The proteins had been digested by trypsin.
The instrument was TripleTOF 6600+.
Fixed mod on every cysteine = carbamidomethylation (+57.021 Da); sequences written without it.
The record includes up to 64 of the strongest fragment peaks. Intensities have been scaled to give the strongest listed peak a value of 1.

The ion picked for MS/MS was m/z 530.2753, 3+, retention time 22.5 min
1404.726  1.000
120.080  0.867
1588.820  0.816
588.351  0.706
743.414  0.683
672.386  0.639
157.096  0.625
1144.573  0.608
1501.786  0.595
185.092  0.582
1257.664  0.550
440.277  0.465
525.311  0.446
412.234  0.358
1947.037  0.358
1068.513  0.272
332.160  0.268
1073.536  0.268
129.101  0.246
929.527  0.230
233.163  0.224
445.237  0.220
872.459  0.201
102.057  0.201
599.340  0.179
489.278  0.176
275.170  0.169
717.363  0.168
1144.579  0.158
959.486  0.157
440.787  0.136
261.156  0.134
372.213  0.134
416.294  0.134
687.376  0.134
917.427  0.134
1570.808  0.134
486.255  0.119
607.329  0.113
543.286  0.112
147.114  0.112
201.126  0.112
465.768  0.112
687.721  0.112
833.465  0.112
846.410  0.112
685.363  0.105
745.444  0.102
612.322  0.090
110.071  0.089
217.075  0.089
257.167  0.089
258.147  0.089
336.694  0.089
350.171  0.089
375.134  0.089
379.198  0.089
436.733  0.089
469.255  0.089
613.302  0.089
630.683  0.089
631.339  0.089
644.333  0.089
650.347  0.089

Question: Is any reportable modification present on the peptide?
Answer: No, there is none to report.

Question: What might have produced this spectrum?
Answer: SPFLANSEAFLHQK (99%)

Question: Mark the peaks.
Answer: imm(H) at 110.071, imm(F) at 120.080, y1-H2O at 129.101, y1 at 147.114, a2 at 157.096, b2 at 185.092, y2-NH3 at 258.147, y2 at 275.170, b3 at 332.160, y5^2+ at 336.694, y6^2+ at 372.213, y3 at 412.234, y7^2+ at 436.733, b4 at 445.237, int AFLH at 469.255, y4 at 525.311, b6-H2O at 612.322, b6-NH3 at 613.302, y5 at 672.386, b7 at 717.363, y6 at 743.414, b8 at 846.410, y7 at 872.459, b9 at 917.427, y8 at 959.486, y9 at 1073.536, y10 at 1144.573, y11 at 1257.664, y12 at 1404.726, y13 at 1501.786

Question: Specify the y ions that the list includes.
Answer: y1, y2, y3, y4, y5, y6, y7, y8, y9, y10, y11, y12 and y13.

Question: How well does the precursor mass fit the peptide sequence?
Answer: Computed m/z 530.2755, giving -0.3 ppm error.

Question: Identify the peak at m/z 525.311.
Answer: That's y4 at m/z 525.311, in other words the last 4 residues (LHQK), charge 1+.